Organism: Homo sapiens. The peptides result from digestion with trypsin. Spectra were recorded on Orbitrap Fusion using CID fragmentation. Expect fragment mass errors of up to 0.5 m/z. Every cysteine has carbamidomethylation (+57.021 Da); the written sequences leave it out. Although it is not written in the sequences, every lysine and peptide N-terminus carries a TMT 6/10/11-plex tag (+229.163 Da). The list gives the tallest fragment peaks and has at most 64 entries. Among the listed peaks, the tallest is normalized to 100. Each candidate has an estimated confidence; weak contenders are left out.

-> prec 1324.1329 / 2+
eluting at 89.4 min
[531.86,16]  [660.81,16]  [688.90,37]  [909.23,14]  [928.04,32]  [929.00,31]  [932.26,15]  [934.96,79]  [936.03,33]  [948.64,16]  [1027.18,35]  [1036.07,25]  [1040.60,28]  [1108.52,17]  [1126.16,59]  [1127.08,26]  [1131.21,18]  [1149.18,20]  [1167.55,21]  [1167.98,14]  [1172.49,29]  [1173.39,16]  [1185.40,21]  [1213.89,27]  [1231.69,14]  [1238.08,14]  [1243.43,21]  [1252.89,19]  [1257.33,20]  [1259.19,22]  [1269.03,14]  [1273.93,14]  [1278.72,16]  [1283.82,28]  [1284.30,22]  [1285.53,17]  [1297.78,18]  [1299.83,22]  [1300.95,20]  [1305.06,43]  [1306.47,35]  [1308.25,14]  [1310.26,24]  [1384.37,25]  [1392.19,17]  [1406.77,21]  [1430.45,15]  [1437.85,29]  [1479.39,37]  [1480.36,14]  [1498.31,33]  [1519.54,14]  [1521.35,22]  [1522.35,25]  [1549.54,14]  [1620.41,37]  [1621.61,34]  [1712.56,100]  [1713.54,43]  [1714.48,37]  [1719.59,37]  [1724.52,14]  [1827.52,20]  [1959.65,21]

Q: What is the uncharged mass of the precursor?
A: (m/z − 1.00728) × 2 = 2646.251 Da.

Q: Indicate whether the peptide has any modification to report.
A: Negative.

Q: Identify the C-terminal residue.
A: Arginine (R).

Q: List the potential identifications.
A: GCIEMDTLNEEVVSLYNFER (near certain, 99%)

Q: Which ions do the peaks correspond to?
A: 531.86 = a3, 688.90 = b4, 928.04 = y7, 934.96 = b6, 936.03 = b6 isotope, 1027.18 = y8, 1036.07 = b7, 1126.16 = y9, 1127.08 = y9 isotope, 1131.21 = b8-H2O, 1149.18 = b8, 1384.37 = y11, 1392.19 = b10, 1498.31 = y12, 1521.35 = b11, 1522.35 = b11 isotope, 1620.41 = b12, 1621.61 = b12 isotope, 1712.56 = y14, 1713.54 = y14 isotope, 1719.59 = b13, 1827.52 = y15

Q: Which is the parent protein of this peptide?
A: Laminin subunit alpha-5 (LAMA5, O15230), residues 2898 to 2917.

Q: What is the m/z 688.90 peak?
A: m/z 688.90 corresponds to b4, i.e. the first 4 residues (GCIE), charge 1+.

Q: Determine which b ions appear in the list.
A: b4, b6, b7, b8, b10, b11, b12 and b13.